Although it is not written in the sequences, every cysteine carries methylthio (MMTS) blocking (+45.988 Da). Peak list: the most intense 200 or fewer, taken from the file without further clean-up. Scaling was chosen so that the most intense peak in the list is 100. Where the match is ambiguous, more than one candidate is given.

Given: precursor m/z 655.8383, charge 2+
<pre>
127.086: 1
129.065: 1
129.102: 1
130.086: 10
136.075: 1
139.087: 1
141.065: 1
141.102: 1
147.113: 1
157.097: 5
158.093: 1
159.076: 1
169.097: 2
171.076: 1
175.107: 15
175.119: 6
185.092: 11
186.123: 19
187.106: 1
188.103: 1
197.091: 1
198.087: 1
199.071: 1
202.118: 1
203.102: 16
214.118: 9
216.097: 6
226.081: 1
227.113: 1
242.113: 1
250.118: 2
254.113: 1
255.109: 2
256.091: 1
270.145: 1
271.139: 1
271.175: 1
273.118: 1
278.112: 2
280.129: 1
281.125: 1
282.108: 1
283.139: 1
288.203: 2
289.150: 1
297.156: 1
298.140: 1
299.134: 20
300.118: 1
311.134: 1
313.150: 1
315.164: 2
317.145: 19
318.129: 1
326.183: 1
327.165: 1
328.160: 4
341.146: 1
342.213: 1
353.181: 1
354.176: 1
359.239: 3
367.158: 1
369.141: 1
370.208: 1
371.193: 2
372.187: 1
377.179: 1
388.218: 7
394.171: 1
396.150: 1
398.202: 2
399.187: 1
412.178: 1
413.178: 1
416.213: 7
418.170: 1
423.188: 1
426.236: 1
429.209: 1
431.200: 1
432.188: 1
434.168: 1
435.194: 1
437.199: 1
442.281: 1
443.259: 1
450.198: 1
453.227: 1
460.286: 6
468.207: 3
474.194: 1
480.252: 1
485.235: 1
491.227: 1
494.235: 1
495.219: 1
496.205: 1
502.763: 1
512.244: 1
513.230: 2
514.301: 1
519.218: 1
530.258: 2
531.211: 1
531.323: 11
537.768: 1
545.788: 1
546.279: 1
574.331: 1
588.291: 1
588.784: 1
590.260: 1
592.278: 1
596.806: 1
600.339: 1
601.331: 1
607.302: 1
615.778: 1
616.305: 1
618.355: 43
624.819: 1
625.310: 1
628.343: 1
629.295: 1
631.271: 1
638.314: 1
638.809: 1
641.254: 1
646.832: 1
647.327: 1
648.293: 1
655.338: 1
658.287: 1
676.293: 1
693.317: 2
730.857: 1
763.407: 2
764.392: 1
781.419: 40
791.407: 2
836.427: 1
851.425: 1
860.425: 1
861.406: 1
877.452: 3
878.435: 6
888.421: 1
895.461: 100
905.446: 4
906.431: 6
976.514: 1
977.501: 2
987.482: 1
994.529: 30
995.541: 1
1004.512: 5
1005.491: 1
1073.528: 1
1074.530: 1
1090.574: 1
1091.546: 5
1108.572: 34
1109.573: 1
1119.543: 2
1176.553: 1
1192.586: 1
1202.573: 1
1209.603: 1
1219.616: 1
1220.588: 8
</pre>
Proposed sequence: TTNVNYSATALR
Probability: 0.99
Elemental formula: C55H91N17O20; Calculated monoisotopic mass: 1309.6626 Da; Explained intensity: 81%; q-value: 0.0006
Peak labels:
136.075  immonium Y
141.065  internal SA-H2O
158.093  y1-NH3
159.076  internal SA
175.107  a2
175.119  y1
185.092  b2-H2O
186.123  internal NV-CO
188.103  internal TN-CO
198.087  internal TN-H2O
203.102  b2
214.118  internal NV
216.097  internal TN
250.118  internal NY-CO
271.175  y2-NH3
278.112  internal NY
288.203  y2
289.150  a3
297.156  internal TNV-H2O
299.134  b3-H2O
300.118  b3-NH3
315.164  internal TNV
317.145  b3
328.160  internal NVN
342.213  y3-NH3
359.239  y3
377.179  internal VNY
388.218  a4
398.202  b4-H2O
399.187  b4-NH3
416.213  b4
423.188  internal YSAT
429.209  internal TNVN
442.281  y4-H2O
443.259  y4-NH3
460.286  y4
491.227  internal NVNY
512.244  b5-H2O
513.230  b5-NH3
514.301  y5-NH3
530.258  b5
531.323  y5
545.788  y10-H2O^2+
546.279  y10-NH3^2+
596.806  y11-NH3^2+
600.339  y6-H2O
601.331  y6-NH3
618.355  y6
646.832  parent-H2O^2+
647.327  parent-NH3^2+
676.293  b6-NH3
693.317  b6
763.407  y7-H2O
764.392  y7-NH3
781.419  y7
877.452  y8-H2O
878.435  y8-NH3
895.461  y8
976.514  y9-H2O
977.501  y9-NH3
994.529  y9
995.541  y9 13C
1091.546  y10-NH3
1108.572  y10
1109.573  y10 13C
1192.586  y11-NH3

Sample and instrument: enzyme=trypsin. Fragmentation method: HCD.